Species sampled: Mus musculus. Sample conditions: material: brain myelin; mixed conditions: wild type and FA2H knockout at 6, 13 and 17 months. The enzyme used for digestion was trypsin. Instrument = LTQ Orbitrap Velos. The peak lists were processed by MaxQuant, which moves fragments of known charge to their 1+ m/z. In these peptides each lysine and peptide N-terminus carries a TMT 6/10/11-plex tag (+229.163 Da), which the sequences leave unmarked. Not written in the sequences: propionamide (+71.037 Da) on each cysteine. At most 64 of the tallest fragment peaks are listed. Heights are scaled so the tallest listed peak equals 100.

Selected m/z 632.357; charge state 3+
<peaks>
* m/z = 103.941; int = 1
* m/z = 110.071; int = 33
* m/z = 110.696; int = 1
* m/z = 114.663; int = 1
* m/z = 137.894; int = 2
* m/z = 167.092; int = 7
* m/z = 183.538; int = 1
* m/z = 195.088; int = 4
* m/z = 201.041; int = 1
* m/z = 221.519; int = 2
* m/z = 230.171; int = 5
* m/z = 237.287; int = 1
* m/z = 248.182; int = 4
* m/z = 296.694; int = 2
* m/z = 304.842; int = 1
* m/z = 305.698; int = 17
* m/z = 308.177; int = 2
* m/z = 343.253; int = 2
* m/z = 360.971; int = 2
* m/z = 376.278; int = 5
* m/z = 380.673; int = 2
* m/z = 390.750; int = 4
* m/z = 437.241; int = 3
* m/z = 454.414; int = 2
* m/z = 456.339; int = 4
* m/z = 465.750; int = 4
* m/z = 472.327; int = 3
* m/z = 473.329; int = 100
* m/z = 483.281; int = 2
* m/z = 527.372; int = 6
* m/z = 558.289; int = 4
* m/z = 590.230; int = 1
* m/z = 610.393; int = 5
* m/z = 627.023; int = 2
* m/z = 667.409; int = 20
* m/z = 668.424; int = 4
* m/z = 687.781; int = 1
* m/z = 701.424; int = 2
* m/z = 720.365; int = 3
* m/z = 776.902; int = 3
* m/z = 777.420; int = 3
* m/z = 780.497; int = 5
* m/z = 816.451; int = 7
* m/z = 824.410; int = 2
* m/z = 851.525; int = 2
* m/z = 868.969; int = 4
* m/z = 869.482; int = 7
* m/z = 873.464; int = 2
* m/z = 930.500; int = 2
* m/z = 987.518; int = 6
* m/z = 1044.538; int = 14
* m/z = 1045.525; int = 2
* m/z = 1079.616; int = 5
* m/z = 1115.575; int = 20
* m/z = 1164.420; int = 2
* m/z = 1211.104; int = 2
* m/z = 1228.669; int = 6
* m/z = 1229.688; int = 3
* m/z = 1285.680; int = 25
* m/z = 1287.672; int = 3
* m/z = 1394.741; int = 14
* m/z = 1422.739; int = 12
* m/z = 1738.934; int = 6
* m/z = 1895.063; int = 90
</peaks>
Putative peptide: IIACDGGGGALGHPK (secure, 99%)
Modified residues: only the fixed ones
Calculated mass: 1894.0500 Da
Intensity explained: 84%
Cleavages seen: 14 of 14
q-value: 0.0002
From protein: NADH dehydrogenase [ubiquinone] iron-sulfur protein 6, mitochondrial (Ndufs6, P52503)
Species: Mus musculus
Residues whose order the peaks leave open: none
Labelled peaks:
<peaks>
* m/z = 103.941; int = 1; label = unassigned
* m/z = 110.071; int = 33; label = imm. H
* m/z = 110.696; int = 1; label = unassigned
* m/z = 114.663; int = 1; label = unassigned
* m/z = 137.894; int = 2; label = unassigned
* m/z = 167.092; int = 7; label = internal GH-CO
* m/z = 183.538; int = 1; label = unassigned
* m/z = 195.088; int = 4; label = internal GH
* m/z = 201.041; int = 1; label = unassigned
* m/z = 221.519; int = 2; label = unassigned
* m/z = 230.171; int = 5; label = tag ion
* m/z = 237.287; int = 1; label = unassigned
* m/z = 248.182; int = 4; label = unassigned
* m/z = 296.694; int = 2; label = unassigned
* m/z = 304.842; int = 1; label = unassigned
* m/z = 305.698; int = 17; label = y_3(2+)
* m/z = 308.177; int = 2; label = unassigned
* m/z = 343.253; int = 2; label = b_1
* m/z = 360.971; int = 2; label = unassigned
* m/z = 376.278; int = 5; label = y_1
* m/z = 380.673; int = 2; label = unassigned
* m/z = 390.750; int = 4; label = y_5(2+)
* m/z = 437.241; int = 3; label = unassigned
* m/z = 454.414; int = 2; label = unassigned
* m/z = 456.339; int = 4; label = b_2
* m/z = 465.750; int = 4; label = unassigned
* m/z = 472.327; int = 3; label = unassigned
* m/z = 473.329; int = 100; label = y_2
* m/z = 483.281; int = 2; label = y_8(2+)
* m/z = 527.372; int = 6; label = b_3
* m/z = 558.289; int = 4; label = unassigned
* m/z = 590.230; int = 1; label = unassigned
* m/z = 610.393; int = 5; label = y_3
* m/z = 627.023; int = 2; label = unassigned
* m/z = 667.409; int = 20; label = y_4
* m/z = 668.424; int = 4; label = unassigned
* m/z = 687.781; int = 1; label = unassigned
* m/z = 701.424; int = 2; label = b_4
* m/z = 720.365; int = 3; label = y_13(2+)
* m/z = 776.902; int = 3; label = y_14(2+)
* m/z = 777.420; int = 3; label = unassigned
* m/z = 780.497; int = 5; label = y_5
* m/z = 816.451; int = 7; label = b_5
* m/z = 824.410; int = 2; label = unassigned
* m/z = 851.525; int = 2; label = y_6
* m/z = 868.969; int = 4; label = unassigned
* m/z = 869.482; int = 7; label = unassigned
* m/z = 873.464; int = 2; label = b_6
* m/z = 930.500; int = 2; label = b_7
* m/z = 987.518; int = 6; label = b_8
* m/z = 1044.538; int = 14; label = b_9
* m/z = 1045.525; int = 2; label = unassigned
* m/z = 1079.616; int = 5; label = y_10
* m/z = 1115.575; int = 20; label = b_10
* m/z = 1164.420; int = 2; label = unassigned
* m/z = 1211.104; int = 2; label = unassigned
* m/z = 1228.669; int = 6; label = b_11
* m/z = 1229.688; int = 3; label = unassigned
* m/z = 1285.680; int = 25; label = b_12
* m/z = 1287.672; int = 3; label = unassigned
* m/z = 1394.741; int = 14; label = a_13
* m/z = 1422.739; int = 12; label = b_13
* m/z = 1738.934; int = 6; label = unassigned
* m/z = 1895.063; int = 90; label = precursor
</peaks>